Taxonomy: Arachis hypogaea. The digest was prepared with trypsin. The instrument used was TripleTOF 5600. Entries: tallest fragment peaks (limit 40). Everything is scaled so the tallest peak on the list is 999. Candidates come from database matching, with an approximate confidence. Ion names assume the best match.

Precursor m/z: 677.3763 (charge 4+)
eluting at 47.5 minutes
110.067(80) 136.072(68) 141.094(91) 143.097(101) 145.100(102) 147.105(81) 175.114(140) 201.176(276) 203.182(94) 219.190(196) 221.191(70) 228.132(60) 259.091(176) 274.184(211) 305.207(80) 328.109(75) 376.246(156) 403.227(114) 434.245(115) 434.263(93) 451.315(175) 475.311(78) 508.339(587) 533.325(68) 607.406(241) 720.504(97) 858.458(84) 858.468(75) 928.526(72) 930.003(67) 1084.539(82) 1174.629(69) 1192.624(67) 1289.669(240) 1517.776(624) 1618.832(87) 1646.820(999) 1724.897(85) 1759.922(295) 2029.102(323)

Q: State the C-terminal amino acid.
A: Lysine, written K.

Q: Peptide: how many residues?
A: 18 residues long.

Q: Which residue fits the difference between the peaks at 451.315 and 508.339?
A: Spacing 57.024 -> glycine (G), residue mass 57.021.

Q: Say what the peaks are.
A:
mz,ion
451.315,y1 +K[iTRAQ8plex]
508.339,y2 +G
607.406,y3 +V
720.504,y4 +L
434.263,b1 +[iTRAQ8plex]-E
533.325,b2 +V
1174.629,b7
1289.669,b8 +D
1517.776,b10 +LN[Deamidated]
1646.820,b11 +E
1759.922,b12 +I
930.003,b13++ +V
1618.832,a11

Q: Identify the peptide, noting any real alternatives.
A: [iTRAQ8plex]-EVLQREDDLN[Deamidated]EIVQLVGK[iTRAQ8plex]
Probability: 95%

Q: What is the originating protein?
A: V-type proton ATPase catalytic subunit A (Ahy_A04g021649, A0A445DLJ6), residues 568 to 585.

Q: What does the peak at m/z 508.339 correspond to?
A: m/z 508.339 represents y2, namely the last 2 residues (GK), charge 1+.

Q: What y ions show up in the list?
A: y1, y2, y3 and y4.

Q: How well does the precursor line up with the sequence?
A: That is an error of -11.1 ppm, since the calculated m/z is 677.3838.